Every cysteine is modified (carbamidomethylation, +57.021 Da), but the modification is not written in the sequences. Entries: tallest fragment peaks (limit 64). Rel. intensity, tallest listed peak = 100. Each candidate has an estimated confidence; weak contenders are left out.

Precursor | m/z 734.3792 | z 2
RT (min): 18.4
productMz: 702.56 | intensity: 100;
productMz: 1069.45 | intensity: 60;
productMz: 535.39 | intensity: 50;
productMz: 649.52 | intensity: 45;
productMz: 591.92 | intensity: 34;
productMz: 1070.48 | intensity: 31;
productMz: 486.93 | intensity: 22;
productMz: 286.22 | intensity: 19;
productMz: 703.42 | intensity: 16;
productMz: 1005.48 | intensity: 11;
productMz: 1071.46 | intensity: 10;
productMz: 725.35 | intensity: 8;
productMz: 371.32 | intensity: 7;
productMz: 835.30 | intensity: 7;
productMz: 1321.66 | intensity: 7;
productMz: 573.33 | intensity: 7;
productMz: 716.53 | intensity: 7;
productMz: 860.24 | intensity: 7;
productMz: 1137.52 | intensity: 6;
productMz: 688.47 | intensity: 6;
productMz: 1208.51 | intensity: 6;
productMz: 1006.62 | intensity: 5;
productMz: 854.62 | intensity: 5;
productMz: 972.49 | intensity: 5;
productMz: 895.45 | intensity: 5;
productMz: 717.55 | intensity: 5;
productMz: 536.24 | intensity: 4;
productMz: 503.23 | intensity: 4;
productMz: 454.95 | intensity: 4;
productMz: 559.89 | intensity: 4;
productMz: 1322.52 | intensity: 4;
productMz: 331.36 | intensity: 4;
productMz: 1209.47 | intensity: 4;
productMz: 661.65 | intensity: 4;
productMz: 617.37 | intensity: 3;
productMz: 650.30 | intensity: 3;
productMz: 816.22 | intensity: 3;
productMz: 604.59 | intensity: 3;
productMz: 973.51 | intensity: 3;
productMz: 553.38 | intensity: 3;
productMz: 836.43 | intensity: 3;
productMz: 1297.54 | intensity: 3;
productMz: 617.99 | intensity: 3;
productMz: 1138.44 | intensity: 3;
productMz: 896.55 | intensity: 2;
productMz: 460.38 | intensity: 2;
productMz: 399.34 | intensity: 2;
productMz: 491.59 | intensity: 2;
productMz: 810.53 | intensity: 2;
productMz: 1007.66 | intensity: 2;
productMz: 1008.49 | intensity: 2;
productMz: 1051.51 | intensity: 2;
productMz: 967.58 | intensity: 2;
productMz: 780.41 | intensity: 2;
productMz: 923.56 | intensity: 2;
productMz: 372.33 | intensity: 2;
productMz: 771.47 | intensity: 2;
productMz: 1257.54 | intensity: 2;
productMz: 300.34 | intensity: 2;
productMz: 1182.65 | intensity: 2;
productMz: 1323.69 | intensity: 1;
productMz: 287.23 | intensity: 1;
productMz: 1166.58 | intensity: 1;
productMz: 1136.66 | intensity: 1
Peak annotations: 286.22: b3 | 331.36: y3 | 371.32: a4 | 399.34: b4 | 460.38: y4 | 486.93: y8^2 | 535.39: y9^2 | 573.33: y5 | 591.92: y10^2 | 649.52: y11^2 | 688.47: y6 | 725.35: precursor-H2O^2 | 780.41: b7 | 835.30: y7 | 836.43: y7 13C | 895.45: b8 | 896.55: b8 13C | 972.49: y8 | 973.51: y8 13C | 1069.45: y9 | 1070.48: y9 13C | 1137.52: b10 | 1138.44: b10 13C | 1208.51: b11 | 1209.47: b11 13C | 1297.54: y11 | 1321.66: b12 | 1322.52: b12 13C
Possible sequences:
1. AVDLPHM[+15.9949]DIEALK, very strong, 99%
PTMs: oxidation on M7; Formula: C64H106N16O21S; Theoretical neutral mass: 1466.7439 Da; Precursor mass error: -0.0 ppm; Backbone bonds with an ion: 11 of 12; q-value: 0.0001

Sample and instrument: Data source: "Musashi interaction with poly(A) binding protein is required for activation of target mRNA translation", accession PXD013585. The analysed material came from Xenopus laevis. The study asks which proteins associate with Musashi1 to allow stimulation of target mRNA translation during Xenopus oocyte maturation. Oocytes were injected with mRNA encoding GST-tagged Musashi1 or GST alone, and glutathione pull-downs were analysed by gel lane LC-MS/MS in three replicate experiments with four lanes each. Experimental condition: material: oocytes; extract: glutathione pull-down, in-gel tryptic digest. For digestion, trypsin was used. Mass spectrometer used: LTQ Orbitrap Velos. Fragment masses are of low resolution, good to about 0.5 m/z.